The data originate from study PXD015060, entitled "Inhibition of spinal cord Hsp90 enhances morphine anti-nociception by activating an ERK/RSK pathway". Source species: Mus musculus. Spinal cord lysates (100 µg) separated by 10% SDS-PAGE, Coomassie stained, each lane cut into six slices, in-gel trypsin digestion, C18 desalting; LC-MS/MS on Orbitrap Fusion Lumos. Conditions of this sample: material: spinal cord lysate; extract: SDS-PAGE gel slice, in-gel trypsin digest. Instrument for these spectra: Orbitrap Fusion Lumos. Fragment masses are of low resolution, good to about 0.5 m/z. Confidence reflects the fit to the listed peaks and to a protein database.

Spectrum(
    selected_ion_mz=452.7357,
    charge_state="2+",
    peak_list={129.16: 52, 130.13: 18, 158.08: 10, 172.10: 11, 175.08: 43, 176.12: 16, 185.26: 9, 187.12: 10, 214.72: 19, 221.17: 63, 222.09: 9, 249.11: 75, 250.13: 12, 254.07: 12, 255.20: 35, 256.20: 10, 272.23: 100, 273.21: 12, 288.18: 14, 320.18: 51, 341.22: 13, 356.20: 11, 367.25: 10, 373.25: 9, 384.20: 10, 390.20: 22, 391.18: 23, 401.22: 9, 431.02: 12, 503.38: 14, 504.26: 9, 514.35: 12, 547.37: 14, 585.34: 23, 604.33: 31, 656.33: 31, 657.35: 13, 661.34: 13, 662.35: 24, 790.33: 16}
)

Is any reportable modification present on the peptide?
Yes, it is modified: dehydration on the N-terminus.

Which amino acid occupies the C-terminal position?
Arginine [R].

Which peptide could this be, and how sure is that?
[Dehydrated]-EHAALEPR [99%]

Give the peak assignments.
158.08	y1-NH3
175.08	y1
221.17	a2
249.11	b2
255.20	y2-NH3
272.23	y2
320.18	b3
373.25	b4-H2O
384.20	y3-NH3
391.18	b4
401.22	y3
514.35	y4
585.34	y5
656.33	y6
657.35	y6 13C

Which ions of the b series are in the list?
b2, b3 and b4.

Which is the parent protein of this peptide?
Aconitate hydratase, mitochondrial (Aco2, Q99KI0), residues 672 to 679.

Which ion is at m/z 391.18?
mz=391.18; ion=b4; description=the first 4 residues (EHAA), charge 1+